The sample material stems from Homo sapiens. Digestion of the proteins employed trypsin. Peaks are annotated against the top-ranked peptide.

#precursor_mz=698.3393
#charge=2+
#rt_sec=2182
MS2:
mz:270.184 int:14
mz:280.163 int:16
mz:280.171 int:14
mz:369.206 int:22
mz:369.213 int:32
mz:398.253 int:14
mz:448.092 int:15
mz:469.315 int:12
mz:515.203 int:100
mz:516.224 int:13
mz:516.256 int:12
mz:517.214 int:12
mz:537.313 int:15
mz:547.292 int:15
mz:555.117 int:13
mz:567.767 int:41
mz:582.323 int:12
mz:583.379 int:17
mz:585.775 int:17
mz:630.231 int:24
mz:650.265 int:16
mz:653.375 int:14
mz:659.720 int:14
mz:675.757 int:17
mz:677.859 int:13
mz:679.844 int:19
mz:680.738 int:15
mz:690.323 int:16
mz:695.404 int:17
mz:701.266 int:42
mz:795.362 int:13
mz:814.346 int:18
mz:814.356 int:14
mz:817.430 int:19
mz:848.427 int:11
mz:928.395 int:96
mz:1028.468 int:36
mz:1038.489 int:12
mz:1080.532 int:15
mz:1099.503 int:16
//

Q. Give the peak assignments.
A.
ion	m/z
y3 +PY[Phospho]R	515.203
y4 +D	630.231
y5 +A	701.266
y6 +L	814.346
y7 +N	928.395
b4	369.213
b6 +VN	582.323
b7 +L	695.404
b3-H2O	280.163
a3	270.184

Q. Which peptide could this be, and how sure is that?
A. PSLAVNLADPY[Phospho]R (99%)

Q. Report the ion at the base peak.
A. The ion y3 gives the peak at m/z 515.203; it corresponds to the last 3 residues (PYR), charge 1+.